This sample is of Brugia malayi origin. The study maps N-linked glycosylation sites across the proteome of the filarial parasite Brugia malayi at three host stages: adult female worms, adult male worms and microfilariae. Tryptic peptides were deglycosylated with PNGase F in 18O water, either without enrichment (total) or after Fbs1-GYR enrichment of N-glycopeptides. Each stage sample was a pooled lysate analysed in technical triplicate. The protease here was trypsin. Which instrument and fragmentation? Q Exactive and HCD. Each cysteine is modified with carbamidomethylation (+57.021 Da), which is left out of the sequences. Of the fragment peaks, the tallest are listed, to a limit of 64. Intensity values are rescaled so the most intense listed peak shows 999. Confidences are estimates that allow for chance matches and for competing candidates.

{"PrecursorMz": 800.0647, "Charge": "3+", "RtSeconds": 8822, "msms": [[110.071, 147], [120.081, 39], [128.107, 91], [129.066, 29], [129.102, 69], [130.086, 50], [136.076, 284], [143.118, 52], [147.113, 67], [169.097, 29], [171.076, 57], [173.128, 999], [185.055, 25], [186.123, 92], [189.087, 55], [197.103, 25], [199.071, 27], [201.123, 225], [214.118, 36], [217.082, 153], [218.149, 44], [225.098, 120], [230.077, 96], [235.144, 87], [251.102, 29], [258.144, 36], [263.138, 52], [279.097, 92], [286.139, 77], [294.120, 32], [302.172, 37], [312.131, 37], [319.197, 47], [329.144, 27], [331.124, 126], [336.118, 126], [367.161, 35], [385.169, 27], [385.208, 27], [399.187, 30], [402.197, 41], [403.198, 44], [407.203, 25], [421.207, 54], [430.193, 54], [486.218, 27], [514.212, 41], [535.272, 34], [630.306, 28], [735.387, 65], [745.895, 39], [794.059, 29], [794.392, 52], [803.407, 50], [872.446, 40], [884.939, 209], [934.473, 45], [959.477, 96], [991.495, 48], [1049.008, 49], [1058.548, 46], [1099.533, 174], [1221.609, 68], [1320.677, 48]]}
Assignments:
- 110.071: imm(H)
- 129.102: y1-H2O
- 130.086: y1-NH3
- 136.076: imm(Y)
- 147.113: y1
- 173.128: a2
- 186.123: int NV-CO
- 189.087: int TD-CO
- 197.103: int SH-CO
- 199.071: int TD-H2O
- 201.123: b2
- 214.118: int NV
- 217.082: int TD
- 218.149: y2
- 225.098: int SH
- 230.077: int DN
- 235.144: int VY-CO
- 251.102: int YD-CO
- 263.138: int VY
- 279.097: int YD
- 286.139: int DGI
- 294.120: int SHS-H2O
- 302.172: b3
- 312.131: int SHS
- 319.197: y3
- 329.144: int DNV
- 331.124: int TDN
- 336.118: int YDG
- 385.208: int DGIV
- 399.187: b4-H2O
- 430.193: int TDNV
- 514.212: b5-NH3
- 535.272: y5
- 630.306: b6
- 735.387: y7
- 745.895: y14(2+)
- 794.059: parent-H2O(3+)
- 794.392: parent-NH3(3+)
- 803.407: y15(2+)
- 872.446: y8
- 884.939: y16(2+)
- 934.473: y17(2+)
- 959.477: y9
- 991.495: y18(2+)
- 1049.008: y19(2+)
- 1058.548: y10
- 1099.533: y20(2+)
- 1221.609: y11
- 1320.677: y12
Best hit: SITDNVYDGIVYVSHSLSETAK
Certainty: confident
Elemental formula: C105H164N26O38; Theoretical neutral mass: 2397.1700 Da; Precursor error: +1.0 ppm; Intensity explained: 88%; Protein: Cytosol aminopeptidase domain-containing protein (Bma-lap-2, A0A4E9FSX9); Position in protein: 17-38; Taxon: Brugia malayi; Measured neutral mass: 2397.172 Da